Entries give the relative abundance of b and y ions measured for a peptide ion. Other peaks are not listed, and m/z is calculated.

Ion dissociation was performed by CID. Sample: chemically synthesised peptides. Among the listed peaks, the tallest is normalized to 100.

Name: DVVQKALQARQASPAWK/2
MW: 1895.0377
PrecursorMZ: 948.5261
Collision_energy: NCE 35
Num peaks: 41
314.171 6 b3
333.192 17 y2
404.229 4 y3
442.230 11 b4
477.274 1 b9(2+)
501.282 68 y4
555.325 4 b10(2+)
570.325 12 b5
571.807 4 y10(2+)
588.314 29 y5
619.354 1 b11(2+)
628.349 9 y11(2+)
641.362 22 b6
654.873 6 b12(2+)
659.351 15 y6
663.867 6 y12(2+)
698.389 6 b13(2+)
727.915 18 y13(2+)
746.915 6 b14(2+)
754.446 16 b7
782.434 34 b15(2+)
787.410 9 y7
791.944 25 y14(2+)
841.478 30 y15(2+)
875.473 80 b16(2+)
882.504 33 b8
891.013 77 y16(2+)
953.541 3 b9
1014.548 40 y9
1109.643 28 b10
1142.607 41 y10
1237.701 20 b11
1255.691 47 y11
1308.738 79 b12
1326.728 65 y12
1395.770 100 b13
1454.823 14 y13
1492.823 1 b14
1563.860 25 b15
1582.881 2 y14
1749.939 3 b16

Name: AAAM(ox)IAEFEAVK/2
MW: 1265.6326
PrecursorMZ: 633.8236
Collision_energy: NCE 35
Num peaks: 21
214.119 4 b3
246.181 4 y2
317.218 8 y3
361.154 14 b4
446.261 25 y4
474.238 27 b5
527.268 24 y9(2+)
545.275 18 b6
562.786 63 y10(2+)
593.329 23 y5
598.305 8 y11(2+)
674.318 12 b7
722.372 34 y6
793.409 100 y7
821.386 9 b8
906.493 48 y8
950.429 10 b9
1021.466 10 b10
1053.529 10 y9
1120.534 26 b11
1124.566 5 y10

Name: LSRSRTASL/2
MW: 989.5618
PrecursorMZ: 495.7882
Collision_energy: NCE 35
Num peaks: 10
201.123 1 b2
219.134 3 y2
300.682 3 b5(2+)
351.206 2 b6(2+)
357.224 2 b3
386.725 3 b7(2+)
395.730 5 y7(2+)
430.241 16 b8(2+)
439.246 100 y8(2+)
634.352 6 y6

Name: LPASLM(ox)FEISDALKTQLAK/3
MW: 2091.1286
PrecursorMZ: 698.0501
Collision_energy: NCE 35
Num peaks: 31
211.144 6 b2
282.181 6 b3
369.213 3 b4
401.263 3 y7(2+)
436.782 12 y8(2+)
482.297 6 b5
494.295 3 y9(2+)
537.811 15 y10(2+)
560.340 18 y5
594.353 15 y11(2+)
629.333 6 b6
658.875 9 y12(2+)
688.435 24 y6
732.409 21 y13(2+)
776.401 3 b7
801.519 12 y7
805.927 33 y14(2+)
817.429 24 b15(2+)
862.469 18 y15(2+)
872.556 9 y8
881.458 6 b16(2+)
905.444 9 b8
905.985 55 y16(2+)
941.503 100 y17(2+)
973.519 6 b18(2+)
990.030 33 y18(2+)
1018.528 12 b9
1074.615 9 y10
1105.560 3 b10
1220.587 3 b11
1291.624 3 b12

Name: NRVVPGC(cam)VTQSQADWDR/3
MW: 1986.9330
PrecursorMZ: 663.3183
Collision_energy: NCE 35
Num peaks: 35
271.151 2 b2
290.146 13 y2
370.220 2 b3
392.200 6 b7(2+)
395.678 2 y6(2+)
439.194 7 y7(2+)
441.734 24 b8(2+)
469.288 100 b4
476.225 40 y3
492.258 27 b9(2+)
503.223 9 y8(2+)
553.747 24 y9(2+)
556.287 32 b10(2+)
566.341 1 b5
591.252 46 y4
599.803 40 b11(2+)
603.281 5 y10(2+)
683.296 1 y11(2+)
699.351 62 b13(2+)
756.865 25 b14(2+)
760.333 99 y13(2+)
783.393 11 b7
790.348 28 y6
809.868 4 y14(2+)
849.904 42 b15(2+)
859.402 11 y15(2+)
877.380 44 y7
882.461 22 b8
907.418 18 b16(2+)
983.509 9 b9
1005.438 13 y8
1106.486 15 y9
1111.568 5 b10
1198.600 1 b11
1205.555 2 y10

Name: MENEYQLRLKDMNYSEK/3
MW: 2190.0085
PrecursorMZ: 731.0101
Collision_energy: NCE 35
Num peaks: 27
261.090 4 b2
363.187 1 y3
375.133 3 b3
504.176 3 b4
526.251 1 y4
564.274 1 y9(2+)
640.294 2 y5
642.324 9 y10(2+)
653.335 3 b10(2+)
667.239 2 b5
698.866 10 y11(2+)
710.848 8 b11(2+)
762.896 11 y12(2+)
771.334 12 y6
833.390 1 b13(2+)
844.427 36 y13(2+)
886.361 13 y7
908.949 18 y14(2+)
914.921 1 b14(2+)
958.438 9 b15(2+)
965.970 100 y15(2+)
1014.456 6 y8
1022.959 8 b16(2+)
1030.491 33 y16(2+)
1064.483 2 b8
1127.540 2 y9
1177.567 3 b9

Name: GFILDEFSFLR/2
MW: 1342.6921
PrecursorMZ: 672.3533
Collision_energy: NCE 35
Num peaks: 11
318.181 2 b3
431.265 1 b4
435.271 1 y3
522.303 3 y4
546.292 2 b5
570.308 2 y9(2+)
643.843 100 y10(2+)
798.414 4 y6
822.403 1 b7
913.441 5 y7
1026.526 3 y8

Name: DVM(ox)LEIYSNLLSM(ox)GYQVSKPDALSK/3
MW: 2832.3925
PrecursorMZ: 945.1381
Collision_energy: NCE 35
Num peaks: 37
362.138 11 b3
418.266 2 y4
472.774 2 y9(2+)
475.222 7 b4
536.803 4 y10(2+)
604.265 14 b5
618.335 4 y11(2+)
630.346 9 y6
646.846 8 y12(2+)
717.349 16 b6
720.364 8 y13(2+)
758.441 4 y7
763.880 31 y14(2+)
820.422 18 y15(2+)
845.473 7 y8
876.964 11 y16(2+)
880.412 14 b7
933.985 29 y17(2+)
967.444 3 b8
977.501 47 y18(2+)
1059.033 100 y19(2+)
1072.600 2 y10
1081.487 3 b9
1102.534 5 b19(2+)
1115.575 79 y20(2+)
1151.061 3 b20(2+)
1180.096 62 y21(2+)
1194.571 5 b10
1208.574 1 b21(2+)
1235.663 2 y11
1236.638 40 y22(2+)
1292.684 1 y12
1300.635 2 b23(2+)
1307.655 5 b11
1310.156 7 y23(2+)
1344.151 2 b24(2+)
1394.687 1 b12

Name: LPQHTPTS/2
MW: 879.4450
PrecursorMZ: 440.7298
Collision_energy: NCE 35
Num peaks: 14
207.098 4 y2
211.144 4 b2
304.150 30 y3
337.685 4 b6(2+)
339.203 2 b3
384.188 66 y7(2+)
388.208 100 b7(2+)
405.198 15 y4
476.262 9 b4
542.257 2 y5
577.309 30 b5
670.315 9 y6
767.368 9 y7
775.410 6 b7

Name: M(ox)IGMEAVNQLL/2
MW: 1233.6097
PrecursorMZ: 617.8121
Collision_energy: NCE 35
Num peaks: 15
245.186 12 y2
373.245 9 y3
449.189 3 b4
487.287 79 y4
578.231 21 b5
586.356 27 y5
649.268 12 b6
657.393 12 y6
748.337 100 b7
786.436 9 y7
862.380 12 b8
974.498 3 y9
990.438 79 b9
1087.582 3 y10
1103.522 18 b10

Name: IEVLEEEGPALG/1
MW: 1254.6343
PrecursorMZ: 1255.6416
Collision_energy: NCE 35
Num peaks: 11
543.277 2 y6
584.329 1 b5
672.320 2 y7
713.372 3 b6
801.362 1 y8
842.414 11 b7
899.436 16 b8
914.447 1 y9
1013.515 2 y10
1067.526 33 b10
1180.610 100 b11

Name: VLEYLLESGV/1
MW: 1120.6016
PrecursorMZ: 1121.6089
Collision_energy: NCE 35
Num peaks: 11
504.266 1 y5
505.266 5 b4
617.350 7 y6
618.350 25 b5
731.434 50 b6
780.414 9 y7
860.476 100 b7
909.456 7 y8
947.508 66 b8
1004.530 70 b9
1022.540 7 y9